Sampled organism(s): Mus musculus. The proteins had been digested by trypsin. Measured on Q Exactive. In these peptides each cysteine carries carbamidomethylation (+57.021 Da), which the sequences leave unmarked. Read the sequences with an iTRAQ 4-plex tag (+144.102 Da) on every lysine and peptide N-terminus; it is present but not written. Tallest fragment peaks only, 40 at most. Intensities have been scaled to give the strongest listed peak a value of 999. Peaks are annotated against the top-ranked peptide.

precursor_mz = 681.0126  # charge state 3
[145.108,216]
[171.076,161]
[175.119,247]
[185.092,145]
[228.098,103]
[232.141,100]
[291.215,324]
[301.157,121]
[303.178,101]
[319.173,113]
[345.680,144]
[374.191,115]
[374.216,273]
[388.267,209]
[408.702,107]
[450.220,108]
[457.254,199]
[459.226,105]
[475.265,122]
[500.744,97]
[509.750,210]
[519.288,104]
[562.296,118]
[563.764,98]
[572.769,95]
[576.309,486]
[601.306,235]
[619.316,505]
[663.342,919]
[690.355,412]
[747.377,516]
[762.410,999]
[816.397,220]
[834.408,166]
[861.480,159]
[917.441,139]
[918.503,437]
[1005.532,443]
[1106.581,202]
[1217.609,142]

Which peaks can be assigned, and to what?
175.119 (y_1 +R) | 319.173 (y_3 +GS) | 519.288 (y_5 +SL) | 576.309 (y_6 +G) | 663.342 (y_7 +S) | 762.410 (y_8 +V) | 861.480 (y_9 +V) | 918.503 (y_10 +G) | 1005.532 (y_11 +S) | 1106.581 (y_12 +T) | 232.141 (b_1 +S) | 303.178 (b_2 +A) | 374.216 (b_3 +A) | 475.265 (b_4 +T) | 562.296 (b_5 +S) | 619.316 (b_6 +G) | 690.355 (b_7 +A) | 747.377 (b_8 +G) | 834.408 (b_9 +S) | 457.254 (b_4-H2O) | 601.306 (b_6-H2O) | 816.397 (b_9-H2O) | 917.441 (b_10-H2O) | 145.108 (tag ion)

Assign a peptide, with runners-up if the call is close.
SAATSGAGSTTSGVVSGSLGSR
Confidence: 99%

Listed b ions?
b1, b2, b3, b4, b5, b6, b7, b8 and b9.

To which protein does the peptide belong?
E3 ubiquitin-protein ligase HUWE1 (Huwe1, Q7TMY8), residues 1844 to 1865.

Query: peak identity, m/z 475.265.
For m/z 475.265, the assignment is b_4: the first 4 residues (SAAT), charge 1+.